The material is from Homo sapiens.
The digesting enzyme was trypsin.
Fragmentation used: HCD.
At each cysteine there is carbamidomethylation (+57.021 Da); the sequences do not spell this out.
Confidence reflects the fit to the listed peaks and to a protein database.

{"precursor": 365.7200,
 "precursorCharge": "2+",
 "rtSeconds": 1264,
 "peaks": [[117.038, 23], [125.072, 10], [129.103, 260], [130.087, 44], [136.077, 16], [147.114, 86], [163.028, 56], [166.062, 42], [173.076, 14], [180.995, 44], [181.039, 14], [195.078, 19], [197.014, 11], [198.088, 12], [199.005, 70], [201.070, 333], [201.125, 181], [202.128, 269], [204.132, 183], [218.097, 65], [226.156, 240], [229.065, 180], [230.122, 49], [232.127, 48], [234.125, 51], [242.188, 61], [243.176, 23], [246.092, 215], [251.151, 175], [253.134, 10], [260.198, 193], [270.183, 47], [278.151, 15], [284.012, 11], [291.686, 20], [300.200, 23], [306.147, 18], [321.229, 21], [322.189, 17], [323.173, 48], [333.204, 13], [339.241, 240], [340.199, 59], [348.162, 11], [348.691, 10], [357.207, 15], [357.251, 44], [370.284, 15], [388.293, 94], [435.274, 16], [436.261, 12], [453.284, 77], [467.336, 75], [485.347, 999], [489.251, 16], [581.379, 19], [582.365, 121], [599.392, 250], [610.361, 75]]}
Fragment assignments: y1 (147.114), y2 (260.198), y3 (388.293), y4 (485.347), y4^2+ (243.176), y5 (599.392), y5^2+ (300.200), b2 (246.092), y1-H2O (129.103), y1-NH3 (130.087), y2-H2O (242.188), y3-H2O (370.284), y4-H2O (467.336), y5-NH3 (582.365), y5-NH3^2+ (291.686), b2-NH3 (229.065), a2 (218.097), prec-NH3^2+ (357.207), internal PK (226.156), internal PKL (339.241), internal NPK (340.199), internal NPKL (453.284)
Ranking:
1. MNPKLK (almost certain)
Chemical formula: C32H59N9O8S
Calculated mass: 729.4207 Da
Mass error: +6.4 ppm
Share of listed intensity explained: 62%
Taxon: Homo sapiens
Precursor neutral mass: 729.425 Da